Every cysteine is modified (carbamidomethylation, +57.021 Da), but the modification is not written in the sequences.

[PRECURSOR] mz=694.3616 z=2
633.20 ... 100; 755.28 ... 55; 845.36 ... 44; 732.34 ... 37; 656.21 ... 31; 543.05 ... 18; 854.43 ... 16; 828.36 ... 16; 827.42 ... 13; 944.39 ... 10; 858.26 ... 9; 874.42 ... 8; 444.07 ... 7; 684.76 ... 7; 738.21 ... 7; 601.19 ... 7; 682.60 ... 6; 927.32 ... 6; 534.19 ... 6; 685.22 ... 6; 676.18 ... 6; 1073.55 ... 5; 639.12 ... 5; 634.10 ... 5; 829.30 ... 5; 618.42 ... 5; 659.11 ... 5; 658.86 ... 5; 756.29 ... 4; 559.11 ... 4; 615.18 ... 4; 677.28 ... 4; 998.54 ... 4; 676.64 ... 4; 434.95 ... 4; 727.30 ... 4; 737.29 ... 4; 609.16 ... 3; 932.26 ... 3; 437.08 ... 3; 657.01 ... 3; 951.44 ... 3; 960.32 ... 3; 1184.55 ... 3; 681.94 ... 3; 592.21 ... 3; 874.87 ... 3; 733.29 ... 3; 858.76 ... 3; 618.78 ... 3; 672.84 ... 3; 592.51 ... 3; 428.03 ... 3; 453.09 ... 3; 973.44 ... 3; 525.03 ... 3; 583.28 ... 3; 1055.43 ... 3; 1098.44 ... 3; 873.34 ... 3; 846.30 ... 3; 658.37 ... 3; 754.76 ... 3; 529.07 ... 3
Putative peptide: ADQEVLVPVFDR [confident, 99%]
Theoretical neutral mass: 1386.7143 Da; Intensity explained: 70%; Bond coverage: 7 of 11; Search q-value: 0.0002
Assignments:
633.20 → y(5)
755.28 → b(7)
845.36 → y(7)
732.34 → y(6)
656.21 → b(6)
543.05 → b(5)
828.36 → y(7)-NH3
827.42 → y(7)-H2O
944.39 → y(8)
444.07 → b(4)
738.21 → b(7)-NH3
1073.55 → y(9)
639.12 → b(6)-NH3
634.10 → y(5) isotope
829.30 → y(7)-NH3 isotope
756.29 → b(7) isotope
615.18 → y(5)-H2O
727.30 → a(7)
737.29 → b(7)-H2O
437.08 → y(3)
951.44 → b(9)
1184.55 → y(10)-NH3
733.29 → y(6) isotope
525.03 → b(5)-H2O
1055.43 → y(9)-H2O
1098.44 → b(10)
846.30 → y(7) isotope

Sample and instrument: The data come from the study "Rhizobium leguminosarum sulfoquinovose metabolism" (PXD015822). The sample originates from Rhizobium cf. leguminosarum. Experimental condition: material: whole cell lysate; treatment: sulfoquinovose. The digest was prepared with trypsin. MS2 spectra: CID, acquired on LTQ Orbitrap Elite. Fragment tolerance: 0.5 m/z.